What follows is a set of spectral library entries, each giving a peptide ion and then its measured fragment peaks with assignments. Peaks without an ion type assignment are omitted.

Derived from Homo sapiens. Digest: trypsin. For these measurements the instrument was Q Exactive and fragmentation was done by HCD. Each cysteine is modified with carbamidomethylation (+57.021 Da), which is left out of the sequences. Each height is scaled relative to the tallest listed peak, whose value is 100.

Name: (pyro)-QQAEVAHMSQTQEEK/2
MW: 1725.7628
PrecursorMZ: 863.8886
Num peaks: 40
129.102 20 y1-H2O
130.086 16 y1-NH3
147.113 22 y1
201.087 51 internal-AE
209.103 11 internal-AH
240.098 43 b2
258.145 31 y2-H2O
276.155 30 y2
300.155 12 internal-AEV
311.135 87 b3
387.189 25 y3-H2O
405.198 16 y3
412.182 11 a4
423.151 10 b4-NH3
440.177 100 b4
516.232 10 y4-NH3
533.257 10 y4
539.246 43 b5
559.251 24 y9 2+
594.769 13 y10 2+
610.283 16 b6
634.304 24 y5
644.303 12 y11 2+
719.346 20 a7
747.341 48 b7
849.395 55 y7
854.879 13 prec-H2O 2+
855.379 18 prec-NH3 2+
878.383 26 b8
965.414 13 b9
980.435 58 y8
1093.474 17 b10
1117.494 61 y9
1176.507 13 b11-H2O
1188.530 56 y10
1194.524 11 b11
1287.601 14 y11
1322.577 12 b12
1451.624 19 b13
1580.656 12 b14
Reliability: almost certain

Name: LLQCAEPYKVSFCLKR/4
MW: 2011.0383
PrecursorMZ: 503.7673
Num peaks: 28
136.076 18 imm(Y)
175.119 34 y1
199.181 71 a2
201.087 16 internal-AE
204.081 18 internal-CA-CO
227.176 14 b2
232.075 16 internal-CA
233.129 34 internal-PY-CO
261.124 18 internal-PY
292.166 14 internal-YK
343.108 30 internal-CAE-H2O
361.118 16 internal-CAE
389.219 27 internal-PYK
416.298 13 y3
433.242 26 y10 3+
488.289 13 internal-PYKV
519.302 29 y8 2+
576.329 29 y4
600.832 20 y9 2+
649.358 80 y10 2+
704.874 20 y11-H2O 2+
723.398 31 y5
749.401 12 y12 2+
810.429 100 y6
829.412 20 y13 2+
909.498 72 y7
1037.593 24 y8
1297.705 12 y10
Reliability: almost certain

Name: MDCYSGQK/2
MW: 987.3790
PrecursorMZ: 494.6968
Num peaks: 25
129.103 40 y1-H2O
130.086 16 y1-NH3
133.043 24 imm(C(cam))
136.076 17 imm(Y)
147.113 20 y1
219.080 24 a2
247.075 27 b2
257.161 10 y2-H2O
258.145 17 y2-NH3
275.172 10 y2
276.065 18 internal-DC
296.106 21 internal-CY-CO
324.101 12 internal-CY
332.193 35 y3
402.197 10 y4-NH3
407.105 13 b3
411.132 9 internal-CYS
419.225 67 y4
439.127 7 internal-DCY
582.288 44 y5
725.299 12 y6-NH3
742.318 68 y6
839.333 8 y7-H2O
840.326 10 y7-NH3
857.345 100 y7
Reliability: almost certain